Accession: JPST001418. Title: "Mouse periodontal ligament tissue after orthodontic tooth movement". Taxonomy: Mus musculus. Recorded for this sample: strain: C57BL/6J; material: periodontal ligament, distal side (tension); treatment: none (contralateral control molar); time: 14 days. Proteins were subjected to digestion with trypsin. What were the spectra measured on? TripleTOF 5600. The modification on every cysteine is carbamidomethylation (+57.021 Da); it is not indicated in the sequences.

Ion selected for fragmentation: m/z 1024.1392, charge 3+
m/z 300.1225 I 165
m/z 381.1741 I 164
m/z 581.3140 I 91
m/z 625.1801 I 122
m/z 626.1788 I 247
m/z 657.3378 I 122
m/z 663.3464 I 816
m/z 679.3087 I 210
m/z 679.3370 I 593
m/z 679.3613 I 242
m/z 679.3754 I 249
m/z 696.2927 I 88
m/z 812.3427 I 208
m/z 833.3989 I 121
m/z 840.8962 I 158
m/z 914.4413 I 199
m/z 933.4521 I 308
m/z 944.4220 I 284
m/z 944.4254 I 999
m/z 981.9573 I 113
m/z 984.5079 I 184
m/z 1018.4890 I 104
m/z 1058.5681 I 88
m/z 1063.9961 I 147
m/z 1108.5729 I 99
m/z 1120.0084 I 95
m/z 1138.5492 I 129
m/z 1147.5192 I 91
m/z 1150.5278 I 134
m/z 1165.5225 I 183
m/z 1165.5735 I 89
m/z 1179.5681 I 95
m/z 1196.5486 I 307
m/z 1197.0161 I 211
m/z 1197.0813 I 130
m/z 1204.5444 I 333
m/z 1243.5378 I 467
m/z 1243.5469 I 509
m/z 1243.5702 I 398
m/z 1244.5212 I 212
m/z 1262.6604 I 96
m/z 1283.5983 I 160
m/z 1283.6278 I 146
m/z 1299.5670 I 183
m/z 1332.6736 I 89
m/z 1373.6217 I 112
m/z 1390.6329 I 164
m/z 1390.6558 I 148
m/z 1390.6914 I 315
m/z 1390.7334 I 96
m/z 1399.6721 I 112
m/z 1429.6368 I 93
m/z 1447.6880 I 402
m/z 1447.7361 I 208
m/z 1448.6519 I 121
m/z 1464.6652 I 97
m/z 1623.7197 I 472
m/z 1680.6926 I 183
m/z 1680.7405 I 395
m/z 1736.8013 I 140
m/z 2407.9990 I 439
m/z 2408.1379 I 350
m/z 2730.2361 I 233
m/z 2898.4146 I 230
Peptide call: GLPGPP(ox)GAP(ox)GPQGFQGPPGEP(ox)GEP(ox)GGSGPM(ox)GPR (speculative, 20%) / GLP(ox)GPPGAP(ox)GPQGFQGPPGEP(ox)GEP(ox)GGSGPM(ox)GPR (speculative, 10%) / other (fair, 70%)
Neutral mass: 3069.396 Da
Peak labels for the leading candidate: 381.17: int(PPGE), 663.35: b8, 812.34: y17++, 833.40: b10, 944.43: y10, 1204.54: y25++, 1243.54: y13, 1373.62: y29++, 1390.69: b15, 1447.69: b16, 1623.72: y17, 1680.74: y18